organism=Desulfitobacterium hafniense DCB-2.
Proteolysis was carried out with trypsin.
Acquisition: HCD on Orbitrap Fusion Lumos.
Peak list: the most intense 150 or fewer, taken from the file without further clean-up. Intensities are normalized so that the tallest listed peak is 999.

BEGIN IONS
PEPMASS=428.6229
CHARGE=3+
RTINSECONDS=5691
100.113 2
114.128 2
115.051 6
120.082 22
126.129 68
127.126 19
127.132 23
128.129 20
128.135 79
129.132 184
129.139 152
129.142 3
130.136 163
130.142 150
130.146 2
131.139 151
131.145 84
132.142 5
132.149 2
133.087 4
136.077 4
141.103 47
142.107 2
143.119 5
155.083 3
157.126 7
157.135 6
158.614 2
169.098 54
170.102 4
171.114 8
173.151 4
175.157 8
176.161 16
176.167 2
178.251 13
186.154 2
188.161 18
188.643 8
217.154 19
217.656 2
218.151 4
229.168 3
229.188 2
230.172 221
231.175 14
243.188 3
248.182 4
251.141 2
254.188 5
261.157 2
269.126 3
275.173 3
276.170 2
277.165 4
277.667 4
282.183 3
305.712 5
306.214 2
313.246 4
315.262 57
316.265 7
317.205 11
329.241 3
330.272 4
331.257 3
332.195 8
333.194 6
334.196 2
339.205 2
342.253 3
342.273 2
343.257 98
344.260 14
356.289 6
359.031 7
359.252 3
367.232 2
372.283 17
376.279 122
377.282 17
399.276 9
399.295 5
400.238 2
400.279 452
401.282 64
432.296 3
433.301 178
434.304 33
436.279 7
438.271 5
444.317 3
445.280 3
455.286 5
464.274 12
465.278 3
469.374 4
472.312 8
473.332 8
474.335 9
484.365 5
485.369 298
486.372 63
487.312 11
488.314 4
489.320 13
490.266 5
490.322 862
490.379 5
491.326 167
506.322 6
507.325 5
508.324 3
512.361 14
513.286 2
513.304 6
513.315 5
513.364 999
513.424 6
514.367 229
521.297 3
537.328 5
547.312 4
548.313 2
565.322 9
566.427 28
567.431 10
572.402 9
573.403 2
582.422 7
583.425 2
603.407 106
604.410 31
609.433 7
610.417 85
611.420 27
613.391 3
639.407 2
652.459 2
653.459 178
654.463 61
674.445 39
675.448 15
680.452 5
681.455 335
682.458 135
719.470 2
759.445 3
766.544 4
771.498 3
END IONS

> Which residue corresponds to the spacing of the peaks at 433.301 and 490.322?
Between the peaks lies a gap of 57.021, matching glycine (G), for which the residue mass is 57.021.

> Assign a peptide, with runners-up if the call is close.
(+229.16)-LGIPAIGGK(+229.16)
Match probability: 99%
Not ruled out: none found

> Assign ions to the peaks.
513.364 b3, 490.322 y3, 400.279 b2, 681.455 b5, 485.369 a3, 514.367 b3 isotope, 230.172 tag ion, 129.132 reporter, 653.459 a5, 433.301 y2, 491.326 y3 isotope, 130.136 reporter, 129.139 reporter, 131.139 reporter, 130.142 reporter, 682.458 b5 isotope, 376.279 y1, 603.407 y4, 343.257 b1, 610.417 b4, 131.145 reporter, 128.135 reporter, 126.129 reporter, 401.282 b2 isotope, 486.372 a3 isotope, 654.463 a5 isotope, 315.262 a1, 169.098 int. PA, 141.103 int. PA-CO, 674.445 y5, 434.304 y2 isotope, 604.410 y4 isotope, 611.420 b4 isotope, 127.132 reporter, 128.129 reporter, 217.154 y2++, 127.126 reporter, 377.282 y1 isotope, 372.283 a2, 675.448 y5 isotope, 231.175 tag ion isotope, 344.260 b1 isotope, 472.312 y3-H2O, 171.114 int. GI, 188.643 y1++, 582.422 a4, 316.265 a1 isotope, 115.051 int. GG, 143.119 int. GI-CO, 132.142 reporter isotope, 170.102 int. PA isotope, 282.183 int. IPA, 359.252 y1-NH3, 129.142 reporter, 771.498 y6, 583.425 a4 isotope, 142.107 int. PA-CO isotope, 217.656 y2++ isotope, 339.205 int. GIPA, 130.146 reporter, 132.149 reporter isotope